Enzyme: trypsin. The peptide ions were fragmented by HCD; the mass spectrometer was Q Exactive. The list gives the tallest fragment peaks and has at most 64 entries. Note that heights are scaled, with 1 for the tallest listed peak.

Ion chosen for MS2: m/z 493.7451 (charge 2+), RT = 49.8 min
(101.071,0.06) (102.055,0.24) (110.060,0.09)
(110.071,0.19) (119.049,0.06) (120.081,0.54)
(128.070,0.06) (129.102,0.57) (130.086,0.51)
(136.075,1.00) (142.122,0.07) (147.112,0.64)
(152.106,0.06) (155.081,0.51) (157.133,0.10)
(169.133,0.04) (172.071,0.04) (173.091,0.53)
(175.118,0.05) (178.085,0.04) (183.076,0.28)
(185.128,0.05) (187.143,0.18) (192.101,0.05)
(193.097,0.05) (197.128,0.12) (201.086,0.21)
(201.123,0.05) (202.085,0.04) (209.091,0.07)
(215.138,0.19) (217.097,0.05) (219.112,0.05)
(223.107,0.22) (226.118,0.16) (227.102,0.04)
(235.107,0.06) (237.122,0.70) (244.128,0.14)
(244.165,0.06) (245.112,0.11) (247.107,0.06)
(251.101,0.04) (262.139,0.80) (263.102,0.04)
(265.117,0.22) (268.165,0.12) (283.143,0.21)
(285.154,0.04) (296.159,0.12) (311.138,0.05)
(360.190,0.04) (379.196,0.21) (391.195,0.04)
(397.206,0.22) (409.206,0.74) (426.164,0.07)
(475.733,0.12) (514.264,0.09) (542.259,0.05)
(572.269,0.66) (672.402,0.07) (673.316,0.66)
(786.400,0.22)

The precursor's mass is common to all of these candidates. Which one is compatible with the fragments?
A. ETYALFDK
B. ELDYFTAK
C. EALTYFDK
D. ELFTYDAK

Option C, EALTYFDK. In terms of matched b and y ions, the counts are 3 for A, 1 for B, 7 for C and 1 for D.

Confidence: firm
Ions assigned: 102.055 [a1]; 120.081 [imm(F)]; 129.102 [y1-H2O]; 130.086 [y1-NH3]; 136.075 [imm(Y)]; 147.112 [y1]; 157.133 [int(AL-CO)]; 173.091 [a2]; 183.076 [b2-H2O]; 185.128 [int(AL)]; 187.143 [int(LT-CO)]; 197.128 [int(LT-H2O)]; 201.086 [b2]; 215.138 [int(LT)]; 235.107 [int(FD-CO)]; 237.122 [int(TY-CO)]; 244.128 [y2-H2O]; 245.112 [y2-NH3]; 247.107 [int(TY-H2O)]; 262.139 [y2]; 263.102 [int(FD)]; 265.117 [int(TY)]; 283.143 [int(YF-CO)]; 296.159 [b3-H2O]; 311.138 [int(YF)]; 391.195 [y3-H2O]; 397.206 [b4-H2O]; 409.206 [y3]; 426.164 [int(YFD)]; 572.269 [y4]; 673.316 [y5]; 786.400 [y6]